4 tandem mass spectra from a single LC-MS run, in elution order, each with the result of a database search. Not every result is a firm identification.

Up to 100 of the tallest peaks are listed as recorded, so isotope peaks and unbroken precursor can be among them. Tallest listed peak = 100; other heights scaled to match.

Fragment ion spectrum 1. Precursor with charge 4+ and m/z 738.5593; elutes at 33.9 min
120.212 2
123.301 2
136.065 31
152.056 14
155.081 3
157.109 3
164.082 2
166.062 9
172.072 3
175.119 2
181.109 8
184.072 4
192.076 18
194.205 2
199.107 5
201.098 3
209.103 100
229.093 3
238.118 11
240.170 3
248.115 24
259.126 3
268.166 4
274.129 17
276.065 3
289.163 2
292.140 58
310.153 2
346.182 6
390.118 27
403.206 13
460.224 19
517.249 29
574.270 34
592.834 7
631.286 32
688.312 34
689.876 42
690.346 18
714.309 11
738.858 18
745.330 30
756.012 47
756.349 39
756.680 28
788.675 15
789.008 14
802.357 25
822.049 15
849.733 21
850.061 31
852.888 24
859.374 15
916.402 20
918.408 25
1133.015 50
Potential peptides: {"AHT[+79.9663]PTPGIYMGRPTHS[+79.9663]GGGGGGGGGGGGGGGGR": "weak, 60%", "AHT[+79.9663]PTPGIYMGRPT[+79.9663]HSGGGGGGGGGGGGGGGGR": "very weak, 20%", "AHTPT[+79.9663]PGIYMGRPTHS[+79.9663]GGGGGGGGGGGGGGGGR": "very weak, 10%"}
The site of the modification is ambiguous.
Source protein: Transformer-2 protein homolog alpha (TRA2A, Q13595) | Neutral mass: 2950.208 Da
Annotation (best match):
209.103: b2
292.140: b3-H3PO4
574.270: y8
688.312: y10
631.286: y9
745.330: y11
517.249: y7
390.118: b3
802.357: y12
918.408: y24-H3PO4²⁺
852.888: y23-H3PO4²⁺
916.402: y14
460.224: y6
788.675: y28³⁺
859.374: y13
789.008: y28³⁺ M+1
403.206: y5
181.109: a2
346.182: y4
199.107: int PT
268.166: int PGI
259.126: y7²⁺
172.072: int GGG
155.081: int PG
157.109: y1-H2O
229.093: int GGGG
175.119: y1
289.163: y3

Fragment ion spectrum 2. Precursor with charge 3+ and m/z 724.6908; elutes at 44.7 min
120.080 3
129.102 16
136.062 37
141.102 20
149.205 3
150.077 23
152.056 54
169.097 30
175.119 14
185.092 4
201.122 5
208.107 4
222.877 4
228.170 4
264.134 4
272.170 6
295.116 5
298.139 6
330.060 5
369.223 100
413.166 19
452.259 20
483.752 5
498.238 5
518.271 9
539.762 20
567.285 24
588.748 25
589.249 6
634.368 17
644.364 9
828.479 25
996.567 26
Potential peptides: {"VKESSIIAPAPAEDVDT[+79.9663]PPR": "strong, 90%"}
Precursor error: -0.3 ppm | Intensity explained: 65% | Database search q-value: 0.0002 | Source protein: Histone-lysine N-methyltransferase EZH2 (EZH2, Q15910) | Neutral mass: 2171.051 Da
Annotation:
369.223: y3
169.097: int AP
996.567: b10
828.479: b8
588.748: y10²⁺
567.285: y5-H3PO4
539.762: y10-H3PO4²⁺
141.102: int AP-CO
452.259: y4-H3PO4
413.166: int PAED
175.119: y1
644.364: b6
589.249: y10²⁺ M+1
298.139: int PAE
272.170: y2
201.122: int SI
228.170: b2

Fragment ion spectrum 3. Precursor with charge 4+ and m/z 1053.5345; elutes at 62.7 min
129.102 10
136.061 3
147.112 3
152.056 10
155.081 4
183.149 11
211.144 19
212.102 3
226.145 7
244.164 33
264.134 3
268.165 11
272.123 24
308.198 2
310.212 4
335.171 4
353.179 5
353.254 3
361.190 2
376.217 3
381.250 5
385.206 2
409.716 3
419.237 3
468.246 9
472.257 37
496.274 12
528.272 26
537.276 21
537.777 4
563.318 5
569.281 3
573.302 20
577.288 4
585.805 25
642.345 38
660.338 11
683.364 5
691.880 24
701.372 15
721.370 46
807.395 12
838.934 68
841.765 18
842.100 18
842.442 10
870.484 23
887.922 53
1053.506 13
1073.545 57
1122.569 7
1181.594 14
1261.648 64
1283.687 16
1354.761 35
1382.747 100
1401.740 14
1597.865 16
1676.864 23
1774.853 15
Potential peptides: {"DGVLTLANNVT[+79.9663]PAKDVPPLSETEATPVPIKDMEIAQTQK": "very weak, 30%", "DGVLTLANNVTPAKDVPPLSETEAT[+79.9663]PVPIKDMEIAQTQK": "very weak, 10%", "DGVLT[+79.9663]LANNVTPAKDVPPLSETEATPVPIKDMEIAQTQK": "very weak, 10%", "DGVLTLANNVTPAKDVPPLS[+79.9663]ETEATPVPIKDMEIAQTQK": "very weak, 5%"}
The site of the modification is ambiguous.
Neutral mass: 4210.109 Da
Annotation (best match):
272.123: b3
841.765: y23³⁺
842.100: y23³⁺ M+1
1597.865: y14
701.372: y12²⁺
1401.740: y12
842.442: y23³⁺ M+2
129.102: y1-H2O
468.246: b5-H2O
147.112: y1
376.217: y3
385.206: b4

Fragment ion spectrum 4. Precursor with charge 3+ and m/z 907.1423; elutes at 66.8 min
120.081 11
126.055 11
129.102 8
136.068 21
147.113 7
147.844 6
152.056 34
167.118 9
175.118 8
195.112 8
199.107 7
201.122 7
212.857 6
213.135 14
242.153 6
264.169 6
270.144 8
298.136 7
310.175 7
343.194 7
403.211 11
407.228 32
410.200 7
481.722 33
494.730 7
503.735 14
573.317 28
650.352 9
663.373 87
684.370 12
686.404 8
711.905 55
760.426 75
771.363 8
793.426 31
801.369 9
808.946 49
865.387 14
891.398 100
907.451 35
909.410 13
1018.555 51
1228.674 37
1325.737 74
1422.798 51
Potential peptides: {"TPVFVS[+79.9663]PTPPPPPPPLPSALSTSSLR": "weak, 60%", "T[+79.9663]PVFVSPTPPPPPPPLPSALSTSSLR": "very weak, 25%", "TPVFVSPT[+79.9663]PPPPPPPLPSALSTSSLR": "very weak, 5%"}
The site of the modification is ambiguous.
Source protein: Actin-binding protein WASF1 (WASF1, Q92558) | Neutral mass: 2718.405 Da
Annotation (best match):
891.398: b8-H2O
663.373: y13²⁺
760.426: y15²⁺
1325.737: y13
711.905: y14²⁺
1422.798: y14
1018.555: y10
808.946: y16²⁺
1228.674: y12
909.410: b8
120.081: F immonium
167.118: int PP-CO
650.352: y6
195.112: int PP
175.118: y1
199.107: b2
201.122: int LS

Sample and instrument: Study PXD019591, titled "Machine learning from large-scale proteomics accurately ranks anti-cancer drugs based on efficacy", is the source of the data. In terms of species, the sample is from Homo sapiens. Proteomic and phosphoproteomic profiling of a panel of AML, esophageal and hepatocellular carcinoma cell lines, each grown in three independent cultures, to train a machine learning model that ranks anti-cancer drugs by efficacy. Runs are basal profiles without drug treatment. Recorded for this sample: material: cancer cell line. Protease for the digest: trypsin. Recorded on Q Exactive Plus.